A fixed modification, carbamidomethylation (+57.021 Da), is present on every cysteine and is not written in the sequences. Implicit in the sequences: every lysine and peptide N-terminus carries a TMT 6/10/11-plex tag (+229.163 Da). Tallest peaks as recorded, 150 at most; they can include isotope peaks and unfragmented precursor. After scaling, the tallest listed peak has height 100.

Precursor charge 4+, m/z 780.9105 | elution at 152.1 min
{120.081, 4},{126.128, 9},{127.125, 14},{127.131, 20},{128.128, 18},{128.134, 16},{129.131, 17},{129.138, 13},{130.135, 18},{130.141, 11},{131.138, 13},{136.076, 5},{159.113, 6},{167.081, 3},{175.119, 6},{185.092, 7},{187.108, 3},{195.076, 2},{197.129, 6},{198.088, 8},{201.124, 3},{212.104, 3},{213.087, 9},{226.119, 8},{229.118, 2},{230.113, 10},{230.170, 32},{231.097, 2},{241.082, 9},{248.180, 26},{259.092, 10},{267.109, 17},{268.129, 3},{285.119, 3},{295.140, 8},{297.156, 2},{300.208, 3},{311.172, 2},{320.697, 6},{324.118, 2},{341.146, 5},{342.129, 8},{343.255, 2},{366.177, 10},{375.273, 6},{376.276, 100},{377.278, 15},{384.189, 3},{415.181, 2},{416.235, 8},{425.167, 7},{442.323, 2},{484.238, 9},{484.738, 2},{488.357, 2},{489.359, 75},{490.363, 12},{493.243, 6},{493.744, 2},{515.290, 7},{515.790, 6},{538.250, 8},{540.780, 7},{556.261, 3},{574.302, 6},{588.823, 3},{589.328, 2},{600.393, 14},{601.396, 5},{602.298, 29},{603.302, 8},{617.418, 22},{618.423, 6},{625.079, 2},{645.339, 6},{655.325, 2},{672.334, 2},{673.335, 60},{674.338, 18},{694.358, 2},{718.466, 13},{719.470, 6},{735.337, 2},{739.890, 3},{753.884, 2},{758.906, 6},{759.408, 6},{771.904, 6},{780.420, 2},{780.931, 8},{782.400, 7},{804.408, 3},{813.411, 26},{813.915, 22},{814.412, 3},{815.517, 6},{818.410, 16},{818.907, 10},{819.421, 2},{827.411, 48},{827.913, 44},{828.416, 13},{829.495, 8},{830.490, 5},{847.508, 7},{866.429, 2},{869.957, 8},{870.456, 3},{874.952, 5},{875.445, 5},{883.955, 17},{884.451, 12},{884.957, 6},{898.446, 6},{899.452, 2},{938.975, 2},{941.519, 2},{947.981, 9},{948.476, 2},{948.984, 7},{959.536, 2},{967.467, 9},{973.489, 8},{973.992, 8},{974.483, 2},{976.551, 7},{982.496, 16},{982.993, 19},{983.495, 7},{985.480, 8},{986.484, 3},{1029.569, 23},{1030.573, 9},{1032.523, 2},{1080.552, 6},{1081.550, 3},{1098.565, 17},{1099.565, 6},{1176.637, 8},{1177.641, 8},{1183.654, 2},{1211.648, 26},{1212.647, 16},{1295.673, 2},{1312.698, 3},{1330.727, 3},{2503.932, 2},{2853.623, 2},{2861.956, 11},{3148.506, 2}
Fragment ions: 126.128 is tag reporter | 127.125 is tag reporter | 127.131 is tag reporter | 128.128 is tag reporter | 128.134 is tag reporter | 129.131 is tag reporter | 129.138 is tag reporter | 130.135 is tag reporter | 130.141 is tag reporter | 131.138 is tag reporter | 159.113 is internal SV-CO | 187.108 is internal SV | 201.124 is internal SL | 212.104 is internal TQ-H2O | 213.087 is internal ET-H2O | 226.119 is internal PQ | 229.118 is internal VE | 230.113 is internal TQ | 230.170 is whole tag | 231.097 is internal ET | 241.082 is internal EE-H2O | 259.092 is internal EE | 297.156 is internal APQ | 376.276 is y1 | 377.278 is y1 13C | 384.189 is internal APQS | 416.235 is b2 | 489.359 is y2 | 490.363 is y2 13C | 574.302 is a4 | 600.393 is y3-NH3 | 601.396 is y3-NH3 13C | 602.298 is b4 | 603.302 is b4 13C | 617.418 is y3 | 618.423 is y3 13C | 645.339 is a5 | 655.325 is b5-H2O | 673.335 is b5 | 674.338 is b5 13C | 718.466 is y4 | 719.470 is y4 13C | 829.495 is y5-H2O | 847.508 is y5 | 870.456 is a7 | 898.446 is b7 | 899.452 is b7 13C | 967.467 is b8-H2O | 976.551 is y6 | 985.480 is b8 | 986.484 is b8 13C | 1080.552 is b9-H2O | 1081.550 is b9-H2O 13C | 1098.565 is b9 | 1099.565 is b9 13C | 1183.654 is a10 | 1211.648 is b10 | 1212.647 is b10 13C | 1295.673 is b11-NH3 | 1312.698 is b11
Proposed peptides: {"GEGEAPQSLLTM(ox)EEIQSVEETQIK": "90%"}
Elemental formula: C127[13C]8H224N30[15N]2O49S
Error: +5.7 ppm
Bond coverage: 14 of 23
Protein match: Beta-adrenergic receptor kinase 1 (GRK2, P25098)
Residues: 592-615
Taxon: Homo sapiens
Residues whose order the peaks leave open: G1-E2, G3-E4, P6-Q7, M12-V18

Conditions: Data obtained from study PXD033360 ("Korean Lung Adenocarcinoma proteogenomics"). Sample source (organism): Homo sapiens. The sample: material: lung tissue; clinical group: never-smoker lung adenocarcinoma without EGFR or ALK alteration; extract: tryptic peptides, high-pH reversed-phase fraction, global proteome; fraction: 14. Digested with trypsin. The instrument in this experiment was Q Exactive; ions were fragmented by HCD.